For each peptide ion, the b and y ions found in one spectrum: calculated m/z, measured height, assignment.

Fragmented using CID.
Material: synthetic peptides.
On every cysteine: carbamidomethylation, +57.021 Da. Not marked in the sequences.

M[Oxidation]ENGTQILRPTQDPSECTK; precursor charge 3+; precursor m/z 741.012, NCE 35
248.160; 2.7 "y2" | 269.121; 1.6 "y4(2+)" | 277.085; 9.8 "b2" |
361.163; 7.6 "y6(2+)" | 391.128; 11.2 "b3" | 408.191; 6.2 "y3" |
418.676; 4.3 "y7(2+)" | 448.150; 3.0 "b4" | 530.266; 20.0 "b9(2+)" |
533.229; 8.4 "y9(2+)" | 537.234; 2.8 "y4" | 549.197; 13.2 "b5" |
581.756; 15.9 "y10(2+)" | 624.266; 11.6 "y5" | 629.316; 8.0 "b11(2+)" |
659.806; 100.0 "y11(2+)" | 677.256; 34.2 "b6" | 693.346; 18.5 "b12(2+)" |
721.319; 85.1 "y6" | 750.859; 14.1 "b13(2+)" | 772.891; 29.8 "y13(2+)" |
790.340; 9.1 "b7" | 799.386; 1.4 "b14(2+)" | 836.920; 32.3 "y14(2+)" |
842.902; 3.6 "b15(2+)" | 887.444; 24.1 "y15(2+)" | 903.424; 14.7 "b8" |
915.954; 80.4 "y16(2+)" | 964.404; 30.2 "y8" | 987.438; 5.2 "b17(2+)" |
1037.497; 18.0 "y18(2+)" | 1037.962; 18.0 "b18(2+)" | 1059.525; 11.9 "b9" |
1065.452; 1.6 "y9" | 1156.578; 2.4 "b10" | 1162.505; 19.5 "y10" |
1318.606; 0.6 "y11" | 1385.684; 0.3 "b12" | 1431.690; 0.3 "y12" |
1500.711; 1.1 "b13"

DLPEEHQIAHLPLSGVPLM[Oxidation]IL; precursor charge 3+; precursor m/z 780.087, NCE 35
229.118; 0.1 "b2" | 245.186; 2.2 "y2" | 326.171; 0.1 "b3" |
392.221; 1.8 "y3" | 425.190; 0.1 "b7(2+)" | 455.214; 0.1 "b4" |
505.305; 0.2 "y4" | 517.251; 0.1 "b9(2+)" | 584.256; 0.7 "b5" |
585.781; 0.5 "b10(2+)" | 602.358; 39.6 "y5" | 642.323; 1.2 "b11(2+)" |
653.384; 0.1 "y12(2+)" | 688.902; 0.2 "y13(2+)" | 690.849; 0.5 "b12(2+)" |
721.315; 0.5 "b6" | 745.444; 0.2 "y14(2+)" | 747.391; 8.2 "b13(2+)" |
790.907; 1.4 "b14(2+)" | 809.473; 0.1 "y15(2+)" | 819.418; 3.9 "b15(2+)" |
845.480; 2.0 "y8" | 849.374; 0.1 "b7" | 868.952; 89.6 "b16(2+)" |
878.003; 0.2 "y16(2+)" | 917.478; 1.4 "b17(2+)" | 942.524; 0.3 "y17(2+)" |
958.564; 0.1 "y9" | 962.458; 0.5 "b8" | 974.020; 13.7 "b18(2+)" |
1033.495; 0.3 "b9" | 1047.538; 100.0 "b19(2+)" | 1055.572; 2.1 "y19(2+)" |
1055.617; 2.1 "y10" | 1104.080; 10.2 "b20(2+)" | 1112.114; 0.1 "y20(2+)" |
1168.701; 0.1 "y11" | 1170.554; 0.2 "b10" | 1283.638; 0.7 "b11" |
1305.760; 0.1 "y12" | 1376.797; 0.1 "y13" | 1580.807; 0.1 "b14" |
1736.897; 0.2 "b16"

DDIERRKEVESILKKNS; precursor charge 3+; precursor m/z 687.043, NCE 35
220.093; 1.3 "y2" | 231.061; 0.1 "b2" | 295.187; 0.6 "y5(2+)" |
315.148; 0.4 "b5(2+)" | 344.145; 0.8 "b3" | 348.188; 5.9 "y3" |
393.199; 0.7 "b6(2+)" | 395.245; 0.7 "y7(2+)" | 457.246; 6.0 "b7(2+)" |
473.188; 1.4 "b4" | 476.283; 3.3 "y4" | 509.301; 2.5 "y9(2+)" |
521.767; 4.1 "b8(2+)" | 571.302; 5.1 "b9(2+)" | 573.822; 2.4 "y10(2+)" |
589.367; 3.6 "y5" | 629.289; 7.3 "b5" | 635.823; 14.4 "b10(2+)" |
637.869; 7.1 "y11(2+)" | 679.339; 2.1 "b11(2+)" | 702.451; 2.0 "y6" |
715.920; 1.6 "y12(2+)" | 735.881; 10.8 "b12(2+)" | 789.483; 3.6 "y7" |
792.423; 35.9 "b13(2+)" | 793.970; 6.5 "y13(2+)" | 856.471; 100.0 "b14(2+)" |
858.492; 2.3 "y14(2+)" | 913.485; 4.9 "b7" | 918.525; 1.3 "y8" |
920.518; 27.2 "b15(2+)" | 972.547; 0.7 "y16(2+)" | 977.539; 1.9 "b16(2+)" |
1017.594; 1.7 "y9" | 1042.528; 1.0 "b8" | 1141.596; 0.3 "b9" |
1146.636; 0.8 "y10" | 1270.639; 0.2 "b10" | 1274.731; 0.3 "y11" |
1711.934; 0.1 "b14"

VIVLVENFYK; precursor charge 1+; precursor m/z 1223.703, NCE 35
425.312; 30.1 "b4" | 457.245; 16.0 "y3" | 524.381; 23.7 "b5" |
571.287; 67.5 "y4" | 653.423; 18.2 "b6" | 700.330; 54.9 "y5" |
767.466; 15.8 "b7" | 799.398; 50.1 "y6" | 912.483; 55.1 "y7" |
914.535; 100.0 "b8" | 1011.551; 44.8 "y8" | 1077.598; 17.2 "b9"

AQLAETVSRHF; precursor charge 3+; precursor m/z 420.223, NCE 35
152.076; 0.1 "y2(2+)" | 166.086; 14.1 "y1" | 200.103; 11.8 "b2" |
230.127; 0.4 "y3(2+)" | 303.145; 1.4 "y2" | 313.187; 3.1 "b3" |
323.177; 1.6 "y5(2+)" | 373.701; 2.0 "y6(2+)" | 384.224; 3.5 "b4" |
438.222; 1.8 "y7(2+)" | 459.246; 0.9 "y3" | 473.741; 21.4 "y8(2+)" |
478.762; 0.7 "b9(2+)" | 513.267; 0.7 "b5" | 530.283; 100.0 "y9(2+)" |
546.278; 18.6 "y4" | 547.291; 19.0 "b10(2+)" | 594.312; 4.2 "y10(2+)" |
614.314; 0.6 "b6" | 645.347; 0.6 "y5" | 713.383; 0.1 "b7" |
746.394; 0.2 "y6" | 800.415; 0.1 "b8" | 875.437; 0.1 "y7" |
946.474; 0.1 "y8" | 956.516; 0.1 "b9"

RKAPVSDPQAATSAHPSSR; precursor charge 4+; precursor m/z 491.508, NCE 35
143.105; 0.1 "b2(2+)" | 175.095; 0.5 "y3(2+)" | 175.119; 0.5 "y1" |
178.624; 0.1 "b3(2+)" | 195.103; 0.3 "y5(3+)" | 218.782; 0.1 "y6(3+)" |
223.622; 2.0 "y4(2+)" | 227.150; 1.1 "b4(2+)" | 247.793; 0.2 "y7(3+)" |
252.145; 0.2 "b7(3+)" | 262.151; 1.3 "y2" | 276.684; 6.9 "b5(2+)" |
281.475; 0.1 "y8(3+)" | 285.203; 0.8 "b2" | 292.151; 3.0 "y5(2+)" |
320.200; 3.4 "b6(2+)" | 327.670; 0.9 "y6(2+)" | 349.183; 1.2 "y3" |
356.240; 2.6 "b3" | 371.186; 3.2 "y7(2+)" | 371.520; 3.2 "y11(3+)" |
377.714; 49.4 "b7(2+)" | 403.871; 100.0 "y12(3+)" | 408.223; 0.8 "b12(3+)" |
421.709; 7.7 "y8(2+)" | 426.240; 2.9 "b8(2+)" | 437.233; 0.3 "b13(3+)" |
446.236; 33.4 "y4" | 453.293; 0.8 "b4" | 457.228; 9.4 "y9(2+)" |
471.224; 1.5 "y14(3+)" | 504.246; 0.3 "y15(3+)" | 525.788; 4.4 "b10(2+)" |
536.597; 1.7 "y16(3+)" | 552.362; 3.7 "b5" | 556.776; 5.5 "y11(2+)" |
560.276; 0.5 "y17(3+)" | 561.307; 4.2 "b11(2+)" | 583.295; 7.6 "y5" |
596.971; 3.3 "b18(3+)" | 602.975; 1.4 "y18(3+)" | 605.302; 68.9 "y12(2+)" |
611.831; 1.2 "b12(2+)" | 639.394; 3.4 "b6" | 654.332; 3.3 "y6" |
655.347; 1.9 "b13(2+)" | 662.816; 5.8 "y13(2+)" | 690.865; 6.1 "b14(2+)" |
706.332; 12.2 "y14(2+)" | 741.364; 2.7 "y7" | 754.421; 32.6 "b7" |
759.395; 2.2 "b15(2+)" | 804.392; 0.1 "y16(2+)" | 839.911; 0.4 "y17(2+)" |
842.411; 2.3 "y8" | 851.437; 0.3 "b17(2+)" | 851.473; 0.3 "b8" |
913.449; 1.5 "y9" | 979.532; 0.1 "b9" | 984.486; 1.7 "y10" |
1050.569; 0.1 "b10" | 1112.544; 0.1 "y11" | 1121.606; 0.1 "b11" |
1209.597; 0.1 "y12" | 1380.723; 0.1 "b14"

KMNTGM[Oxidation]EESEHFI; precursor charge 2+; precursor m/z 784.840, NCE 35
260.143; 0.8 "b2" | 279.170; 3.6 "y2" | 340.149; 0.5 "b6(2+)" |
374.186; 1.2 "b3" | 381.177; 0.3 "y6(2+)" | 416.229; 8.4 "y3" |
469.191; 0.6 "b8(2+)" | 475.233; 1.3 "b4" | 519.216; 0.6 "y8(2+)" |
532.255; 1.6 "b5" | 545.272; 1.8 "y4" | 547.727; 0.8 "y9(2+)" |
577.229; 0.6 "b10(2+)" | 598.250; 2.0 "y10(2+)" | 632.304; 39.2 "y5" |
645.758; 97.1 "b11(2+)" | 655.272; 2.9 "y11(2+)" | 679.290; 5.5 "b6" |
719.292; 100.0 "b12(2+)" | 720.792; 6.6 "y12(2+)" | 761.346; 8.7 "y6" |
808.333; 4.7 "b7" | 890.389; 3.8 "y7" | 937.375; 10.3 "b8" |
1024.407; 3.8 "b9" | 1037.424; 2.4 "y8" | 1094.446; 7.5 "y9" |
1153.450; 27.4 "b10" | 1195.494; 4.6 "y10" | 1290.509; 9.2 "b11" |
1309.536; 8.0 "y11" | 1440.577; 5.0 "y12"

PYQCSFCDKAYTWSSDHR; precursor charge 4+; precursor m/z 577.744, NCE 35
172.084; 0.4 "y4(3+)" | 175.119; 4.6 "y1" | 201.094; 3.6 "y5(3+)" |
214.106; 1.4 "y3(2+)" | 257.622; 8.5 "y4(2+)" | 261.123; 12.7 "b2" |
263.121; 3.2 "y6(3+)" | 301.138; 19.2 "y5(2+)" | 312.178; 60.6 "y2" |
351.158; 1.6 "y8(3+)" | 389.182; 14.0 "b3" | 394.178; 12.2 "y6(2+)" |
417.535; 6.6 "y10(3+)" | 427.205; 17.1 "y3" | 455.878; 7.4 "y11(3+)" |
509.221; 11.9 "y12(3+)" | 514.237; 67.2 "y4" | 526.233; 13.0 "y8(2+)" |
558.244; 31.1 "y13(3+)" | 601.269; 100.0 "y5" | 625.799; 7.3 "y10(2+)" |
629.255; 21.2 "b10(2+)" | 636.245; 16.5 "b5" | 640.598; 17.9 "y15(3+)" |
710.787; 31.9 "b11(2+)" | 711.953; 20.5 "b17(3+)" | 737.639; 40.4 "y17(3+)" |
761.310; 35.7 "b12(2+)" | 763.328; 26.2 "y12(2+)" | 783.313; 20.0 "b6" |
787.348; 17.3 "y6" | 836.862; 7.1 "y13(2+)" | 854.350; 8.2 "b13(2+)" |
880.378; 11.8 "y14(2+)" | 888.396; 10.4 "y7" | 897.866; 4.4 "b14(2+)" |
943.344; 19.6 "b7" | 998.896; 3.4 "b16(2+)" | 1024.423; 0.9 "y16(2+)" |
1051.459; 2.5 "y8" | 1058.371; 7.8 "b8" | 1067.425; 0.5 "b17(2+)" |
1105.955; 0.7 "y17(2+)" | 1122.496; 1.1 "y9" | 1186.466; 2.5 "b9" |
1257.503; 1.3 "b10" | 1420.566; 0.2 "b11"

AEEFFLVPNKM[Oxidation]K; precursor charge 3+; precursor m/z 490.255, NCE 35
147.113; 0.1 "y1" | 147.578; 0.1 "y2(2+)" | 201.087; 18.3 "b2" |
211.625; 0.1 "y3(2+)" | 268.647; 0.1 "y4(2+)" | 294.148; 0.3 "y2" |
317.173; 6.2 "y5(2+)" | 330.130; 2.8 "b3" | 422.243; 0.1 "y3" |
423.249; 0.1 "y7(2+)" | 477.198; 1.0 "b4" | 496.784; 4.2 "y8(2+)" |
536.286; 0.4 "y4" | 570.318; 16.7 "y9(2+)" | 588.308; 0.1 "b10(2+)" |
624.266; 0.8 "b5" | 633.339; 8.3 "y5" | 634.839; 100.0 "y10(2+)" |
661.826; 0.2 "b11(2+)" | 699.360; 16.0 "y11(2+)" | 732.407; 1.0 "y6" |
737.350; 3.7 "b6" | 836.419; 0.8 "b7" | 845.491; 0.3 "y7" |
992.560; 0.1 "y8" | 1139.628; 0.1 "y9" | 1175.609; 0.1 "b10"

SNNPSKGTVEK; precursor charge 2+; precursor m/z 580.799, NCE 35
202.082; 20.8 "b2" | 267.150; 0.5 "y5(2+)" | 276.155; 6.5 "y2" |
316.125; 5.5 "b3" | 331.198; 1.4 "y6(2+)" | 343.167; 1.8 "b7(2+)" |
375.224; 5.3 "y3" | 393.691; 1.3 "b8(2+)" | 413.178; 2.5 "b4" |
423.240; 9.1 "y8(2+)" | 443.225; 2.8 "b9(2+)" | 476.271; 6.9 "y4" |
480.261; 46.8 "y9(2+)" | 500.210; 4.4 "b5" | 507.746; 6.2 "b10(2+)" |
533.293; 23.1 "y5" | 537.283; 9.5 "y10(2+)" | 628.305; 4.3 "b6" |
661.388; 11.5 "y6" | 685.326; 4.3 "b7" | 748.420; 6.4 "y7" |
786.374; 4.7 "b8" | 845.473; 100.0 "y8" | 885.442; 13.0 "b9" |
959.516; 11.6 "y9" | 1014.485; 11.4 "b10" | 1073.559; 0.2 "y10"

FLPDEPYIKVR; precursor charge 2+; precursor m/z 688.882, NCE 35
261.160; 1.6 "b2" | 274.187; 0.4 "y2" | 339.719; 0.4 "y5(2+)" |
358.213; 0.2 "b3" | 388.245; 0.8 "y6(2+)" | 402.282; 1.4 "y3" |
452.766; 5.4 "y7(2+)" | 473.239; 0.6 "b4" | 510.280; 0.9 "y8(2+)" |
515.366; 0.7 "y4" | 552.292; 0.3 "b9(2+)" | 558.806; 100.0 "y9(2+)" |
602.282; 1.4 "b5" | 615.348; 3.0 "y10(2+)" | 678.430; 0.6 "y5" |
699.335; 0.1 "b6" | 775.482; 10.8 "y6" | 862.398; 0.1 "b7" |
904.525; 4.6 "y7" | 975.482; 0.5 "b8" | 1019.552; 1.7 "y8" |
1103.577; 0.1 "b9" | 1116.605; 11.8 "y9" | 1202.646; 0.9 "b10" |
1229.689; 0.1 "y10"

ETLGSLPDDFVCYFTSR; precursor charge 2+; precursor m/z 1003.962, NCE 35
344.182; 0.3 "b3" | 363.199; 2.6 "y3" | 401.203; 0.5 "b4" |
488.235; 1.3 "b5" | 510.267; 5.3 "y4" | 540.253; 0.3 "y8(2+)" |
601.319; 5.5 "b6" | 655.280; 0.4 "y10(2+)" | 673.330; 5.5 "y5" |
698.372; 0.4 "b7" | 703.806; 7.3 "y11(2+)" | 760.348; 5.0 "y12(2+)" |
803.864; 0.8 "y13(2+)" | 813.399; 1.1 "b8" | 832.375; 3.8 "y14(2+)" |
833.361; 16.7 "y6" | 888.917; 10.5 "y15(2+)" | 928.426; 1.7 "b9" |
932.429; 7.8 "y7" | 939.441; 1.7 "y16(2+)" | 1075.494; 0.8 "b10" |
1079.498; 5.4 "y8" | 1174.563; 1.9 "b11" | 1194.525; 3.8 "y9" |
1309.552; 2.2 "y10" | 1334.593; 1.1 "b12" | 1406.604; 100.0 "y11" |
1497.657; 1.1 "b13" | 1519.689; 6.7 "y12" | 1606.721; 1.7 "y13" |
1644.725; 1.0 "b14" | 1663.742; 1.7 "y14" | 1745.773; 0.6 "b15" |
1832.805; 0.3 "b16" | 1877.874; 0.1 "y16"

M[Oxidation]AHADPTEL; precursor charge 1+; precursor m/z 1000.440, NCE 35
356.139; 8.1 "b3" | 427.176; 23.3 "b4" | 542.203; 96.1 "b5" |
574.272; 3.3 "y5" | 639.255; 1.6 "b6" | 645.309; 6.1 "y6" |
740.303; 5.0 "b7" | 782.368; 100.0 "y7" | 853.405; 1.0 "y8" |
869.346; 82.4 "b8"